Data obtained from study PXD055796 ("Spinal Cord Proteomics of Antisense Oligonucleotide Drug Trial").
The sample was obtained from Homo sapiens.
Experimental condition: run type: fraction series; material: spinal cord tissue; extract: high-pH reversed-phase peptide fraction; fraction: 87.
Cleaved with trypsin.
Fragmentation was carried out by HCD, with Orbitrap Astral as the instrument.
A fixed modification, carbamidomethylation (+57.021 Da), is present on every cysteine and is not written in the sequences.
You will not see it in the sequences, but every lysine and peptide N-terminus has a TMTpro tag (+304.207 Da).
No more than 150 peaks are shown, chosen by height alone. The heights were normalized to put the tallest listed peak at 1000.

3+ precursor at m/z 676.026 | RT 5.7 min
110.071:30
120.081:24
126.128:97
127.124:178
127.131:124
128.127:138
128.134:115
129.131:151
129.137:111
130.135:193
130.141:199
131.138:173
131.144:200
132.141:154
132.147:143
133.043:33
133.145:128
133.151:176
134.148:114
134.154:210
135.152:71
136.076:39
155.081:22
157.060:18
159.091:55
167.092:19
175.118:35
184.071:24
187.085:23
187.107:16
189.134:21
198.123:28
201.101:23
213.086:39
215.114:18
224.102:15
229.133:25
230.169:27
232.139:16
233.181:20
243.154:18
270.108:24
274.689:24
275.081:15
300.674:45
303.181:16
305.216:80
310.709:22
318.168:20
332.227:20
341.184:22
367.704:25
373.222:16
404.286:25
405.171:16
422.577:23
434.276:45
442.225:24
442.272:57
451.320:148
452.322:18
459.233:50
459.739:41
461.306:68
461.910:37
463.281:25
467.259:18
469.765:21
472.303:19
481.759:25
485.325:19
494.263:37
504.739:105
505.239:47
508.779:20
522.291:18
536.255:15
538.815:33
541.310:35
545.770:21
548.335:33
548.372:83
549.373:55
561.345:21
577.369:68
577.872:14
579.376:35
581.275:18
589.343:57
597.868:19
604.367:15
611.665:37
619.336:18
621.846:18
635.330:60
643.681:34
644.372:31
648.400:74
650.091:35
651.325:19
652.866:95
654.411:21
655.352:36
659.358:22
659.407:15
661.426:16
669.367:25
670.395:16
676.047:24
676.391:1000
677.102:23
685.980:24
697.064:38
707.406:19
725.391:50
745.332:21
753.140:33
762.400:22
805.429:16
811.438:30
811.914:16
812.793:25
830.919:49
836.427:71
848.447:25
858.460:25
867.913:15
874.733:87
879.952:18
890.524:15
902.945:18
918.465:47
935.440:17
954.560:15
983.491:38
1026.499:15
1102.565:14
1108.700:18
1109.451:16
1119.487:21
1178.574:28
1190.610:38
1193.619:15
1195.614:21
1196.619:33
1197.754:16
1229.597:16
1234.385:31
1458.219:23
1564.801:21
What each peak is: 126.128 tag reporter; 127.124 tag reporter; 127.131 tag reporter; 128.127 tag reporter; 128.134 tag reporter; 129.131 tag reporter; 129.137 tag reporter; 130.135 tag reporter; 130.141 tag reporter; 131.138 tag reporter; 131.144 tag reporter; 132.141 tag reporter; 132.147 tag reporter; 133.043 C(cam) immonium; 133.145 tag reporter; 133.151 tag reporter; 134.148 tag reporter; 134.154 tag reporter; 135.152 tag reporter; 159.091 W immonium; 274.689 y2++; 305.216 whole tag; 451.320 y1; 452.322 y1 M+1; 548.372 y2; 549.373 y2 M+1; 635.330 b3; 848.447 b5; 1178.574 b8
Rank 1: SQDVNCVAWNPK, probability 60%; else other, probability 40%
Observed mass: 2025.056 Da